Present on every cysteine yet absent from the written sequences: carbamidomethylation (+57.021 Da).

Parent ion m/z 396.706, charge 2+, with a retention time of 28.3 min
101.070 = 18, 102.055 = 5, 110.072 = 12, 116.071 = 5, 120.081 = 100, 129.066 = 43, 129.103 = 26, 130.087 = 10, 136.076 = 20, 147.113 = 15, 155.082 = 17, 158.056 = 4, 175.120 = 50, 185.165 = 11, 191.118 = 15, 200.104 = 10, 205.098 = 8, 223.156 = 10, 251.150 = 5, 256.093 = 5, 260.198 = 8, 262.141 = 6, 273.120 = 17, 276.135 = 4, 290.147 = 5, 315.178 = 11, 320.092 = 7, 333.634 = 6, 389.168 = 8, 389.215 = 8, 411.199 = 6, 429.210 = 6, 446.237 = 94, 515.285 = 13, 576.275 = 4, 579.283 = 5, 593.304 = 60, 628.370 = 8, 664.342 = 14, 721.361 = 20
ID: AGAFGVDR, high, 99%
PTMs: none | Formula: C34H53N11O11 | Theoretical neutral mass: 791.3926 Da | Bond coverage: 7 of 7 | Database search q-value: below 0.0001 | Neutral mass: 791.397 Da
Identified fragments:
a2 101.07
imm F 120.08
b2 129.07
y1 175.12
b3 200.10
int FG 205.10
y2-NH3 273.12
int GAF 276.14
y2 290.15
y3 389.22
y4-NH3 429.21
y4 446.24
y5-NH3 576.28
y5 593.30
y6 664.34
y7 721.36

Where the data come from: Recorded for this sample: material: cell pellet. Proteolysis was carried out with trypsin. Data acquired on Q Exactive.